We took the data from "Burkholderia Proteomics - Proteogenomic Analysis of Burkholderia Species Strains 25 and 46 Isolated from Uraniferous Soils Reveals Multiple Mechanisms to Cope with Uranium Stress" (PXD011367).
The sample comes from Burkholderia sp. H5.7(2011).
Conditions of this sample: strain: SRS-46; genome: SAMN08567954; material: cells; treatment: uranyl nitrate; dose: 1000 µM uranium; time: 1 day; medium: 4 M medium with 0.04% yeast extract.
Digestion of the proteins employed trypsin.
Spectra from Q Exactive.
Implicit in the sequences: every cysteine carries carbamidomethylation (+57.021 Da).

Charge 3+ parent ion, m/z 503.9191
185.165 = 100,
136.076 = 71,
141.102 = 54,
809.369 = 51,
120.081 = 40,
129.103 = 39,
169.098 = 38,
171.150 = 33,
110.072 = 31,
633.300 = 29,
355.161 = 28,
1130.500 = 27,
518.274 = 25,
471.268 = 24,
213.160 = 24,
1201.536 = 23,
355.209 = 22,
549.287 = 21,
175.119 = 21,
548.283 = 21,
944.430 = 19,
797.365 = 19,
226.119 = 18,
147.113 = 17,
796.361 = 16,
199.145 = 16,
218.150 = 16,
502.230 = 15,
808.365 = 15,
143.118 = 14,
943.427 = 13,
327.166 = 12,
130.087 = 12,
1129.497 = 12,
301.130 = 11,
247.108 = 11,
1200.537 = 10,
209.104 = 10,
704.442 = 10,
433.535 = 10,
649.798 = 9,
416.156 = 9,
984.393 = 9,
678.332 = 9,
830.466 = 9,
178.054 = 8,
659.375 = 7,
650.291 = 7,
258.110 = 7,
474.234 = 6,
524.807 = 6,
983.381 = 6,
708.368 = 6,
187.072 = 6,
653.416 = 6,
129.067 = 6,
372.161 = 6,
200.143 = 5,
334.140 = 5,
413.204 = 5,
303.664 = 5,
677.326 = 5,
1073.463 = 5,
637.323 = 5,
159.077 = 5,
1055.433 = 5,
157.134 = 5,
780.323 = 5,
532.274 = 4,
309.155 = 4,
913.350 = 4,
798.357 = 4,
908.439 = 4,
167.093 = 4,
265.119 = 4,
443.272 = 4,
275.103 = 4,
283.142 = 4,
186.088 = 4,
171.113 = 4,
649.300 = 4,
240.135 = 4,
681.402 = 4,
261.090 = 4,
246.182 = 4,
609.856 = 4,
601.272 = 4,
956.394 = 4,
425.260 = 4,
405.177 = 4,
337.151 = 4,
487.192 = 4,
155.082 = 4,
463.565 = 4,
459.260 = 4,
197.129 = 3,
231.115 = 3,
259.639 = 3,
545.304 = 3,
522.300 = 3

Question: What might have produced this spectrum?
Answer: IVPAGEFYDYHAK (near certain)

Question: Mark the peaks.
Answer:
  185.165 a2
  136.076 imm(Y)
  120.081 imm(F)
  129.103 y1-H2O
  110.072 imm(H)
  633.300 y5
  355.161 internal PAGE
  518.274 y4
  213.160 b2
  355.209 y3
  226.119 internal PAG
  147.113 y1
  796.361 y6
  218.150 y2
  502.230 internal PAGEF
  943.427 y7
  130.087 y1-NH3
  1129.497 y9
  1200.537 y10
  416.156 internal DYH
  258.110 internal AGE
  334.140 internal GEF
  649.300 y11++
  405.177 internal AGEF
  487.192 internal DYHA
  259.639 y4++

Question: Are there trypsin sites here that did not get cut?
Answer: No missed cleavages.